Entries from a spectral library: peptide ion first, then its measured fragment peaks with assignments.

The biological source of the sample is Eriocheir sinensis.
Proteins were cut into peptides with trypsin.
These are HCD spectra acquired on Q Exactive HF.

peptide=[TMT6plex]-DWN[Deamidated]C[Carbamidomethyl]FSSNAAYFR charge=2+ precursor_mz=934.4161
103.824 <12>
103.880 <11>
107.967 <7>
110.072 <6>
112.087 <6> (imm. R-NH3)
120.081 <16> (imm. F)
135.836 <4>
136.076 <20> (imm. Y)
158.092 <8> (y1-NH3)
173.149 <7>
175.119 <34> (y1)
186.153 <4>
190.097 <6>
199.108 <3>
227.103 <5>
230.170 <34> (cleaved tag)
248.181 <9>
273.212 <13>
283.144 <5> (internal YF-CO)
305.161 <15> (y2-NH3)
311.139 <3> (internal YF)
322.188 <7> (y2)
345.197 <74> (b1)
376.275 <3>
468.223 <7> (y3-NH3)
485.251 <4> (y3)
503.282 <13> (a2)
507.276 <4>
520.722 <4>
531.276 <19> (b2)
549.287 <18>
556.286 <4> (y4)
574.318 <5>
645.301 <5>
646.303 <100> (b3)
656.777 <12>
711.371 <3>
806.335 <14> (b4)
828.401 <10> (y7)
855.415 <5>
915.432 <8> (y8)
925.411 <9> (p-H2O++)
925.909 <12> (p-NH3++)
953.402 <7> (b5)
1062.501 <8> (y9)
1204.521 <4> (y10-H2O)
1205.505 <5> (y10-NH3)
1222.531 <74> (y10)
1241.511 <5> (b8)
1248.509 <4>
1291.541 <5>
1312.543 <6> (b9)
1319.543 <4> (y11-H2O)
1320.537 <5> (y11-NH3)
1337.560 <18> (y11)
1345.191 <3>
1383.584 <9> (b10)
1523.638 <19> (y12)
1546.653 <4> (b11)
1638.662 <4>
1695.698 <4>
1711.703 <4>
1712.708 <12>
1713.708 <23>
Chance of being right: 99%